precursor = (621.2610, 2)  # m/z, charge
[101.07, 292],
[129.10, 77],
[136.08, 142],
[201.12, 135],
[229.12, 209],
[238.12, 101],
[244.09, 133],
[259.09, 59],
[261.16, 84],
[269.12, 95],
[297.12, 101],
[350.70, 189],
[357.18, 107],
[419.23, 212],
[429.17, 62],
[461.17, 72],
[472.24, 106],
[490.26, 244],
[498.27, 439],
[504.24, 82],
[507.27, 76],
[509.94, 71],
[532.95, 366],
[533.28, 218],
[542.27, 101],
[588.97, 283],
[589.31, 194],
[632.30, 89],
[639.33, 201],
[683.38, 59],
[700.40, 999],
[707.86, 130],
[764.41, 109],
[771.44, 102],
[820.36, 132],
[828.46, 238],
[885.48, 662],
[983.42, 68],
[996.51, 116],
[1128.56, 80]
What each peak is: imm Q = 101.07, imm Y = 136.08, b2 = 259.09, b4-H2O = 461.17, y4 = 504.24, y5 = 632.30, y7 = 820.36, y8 = 983.42
Likeliest peptide: EEYGMQAEER
Match confidence: fairly high, 90%
Monoisotopic mass: 1240.5030 Da
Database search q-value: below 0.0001
Source protein: Synemin (Synm, Q70IV5)
Location: 260-269
Taxon: Mus musculus
Probable second peptide in the scan: LDQGGAPLAGTNK, 2+, precursor 621.33. Ions: b2 = 229.12, y2 = 261.16, b3 = 357.18, y4 = 419.23, y5 = 490.26, y7 = 700.40, y8 = 771.44, y9 = 828.46, y10 = 885.48, y12 = 1128.56

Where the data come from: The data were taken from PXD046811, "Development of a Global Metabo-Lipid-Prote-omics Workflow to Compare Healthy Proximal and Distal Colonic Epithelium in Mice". Sample source (organism): Mus musculus. MTBE/MeOH/NH4Cl extraction; protein pellet lysed in urea, reduced, alkylated, trypsin digested, C18 desalted; nanoLC Q Exactive HF-X, DDA, positive mode. The sample: genotype: wild type; health: healthy. Protein digestion was performed with trypsin. Setup: Q Exactive HF-X, HCD.